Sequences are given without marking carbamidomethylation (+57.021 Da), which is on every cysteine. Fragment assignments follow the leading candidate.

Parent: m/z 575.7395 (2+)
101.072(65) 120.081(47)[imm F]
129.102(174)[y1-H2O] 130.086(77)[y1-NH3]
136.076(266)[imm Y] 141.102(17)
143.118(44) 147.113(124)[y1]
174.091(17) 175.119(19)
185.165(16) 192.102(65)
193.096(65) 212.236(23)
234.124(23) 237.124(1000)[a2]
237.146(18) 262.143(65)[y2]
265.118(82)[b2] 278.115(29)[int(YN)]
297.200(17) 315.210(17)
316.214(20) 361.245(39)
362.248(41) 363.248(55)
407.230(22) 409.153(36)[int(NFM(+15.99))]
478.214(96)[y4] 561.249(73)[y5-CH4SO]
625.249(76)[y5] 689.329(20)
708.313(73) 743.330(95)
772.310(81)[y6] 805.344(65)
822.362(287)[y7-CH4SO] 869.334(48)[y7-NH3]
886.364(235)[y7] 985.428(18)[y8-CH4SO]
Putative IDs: {"TYNFM(+15.99)SEDK": "confident, 99%"}
Error: -0.3 ppm
Matched intensity: 77%
Protein match: Vitamin B12-dependent ribonucleotide reductase (CD630_12610, Q18BC3)
Location: 335-343
Species: Clostridioides difficile
Residues whose order the peaks leave open: T1-Y2, S6-E7

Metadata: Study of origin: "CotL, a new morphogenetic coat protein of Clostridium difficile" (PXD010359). Species sampled: Clostridioides difficile 630. Recorded for this sample: strain: 630; material: spores; extract: total spore proteins, urea 8 M. Proteolysis was carried out with trypsin. MS instrument: Q Exactive HF | fragmentation: HCD.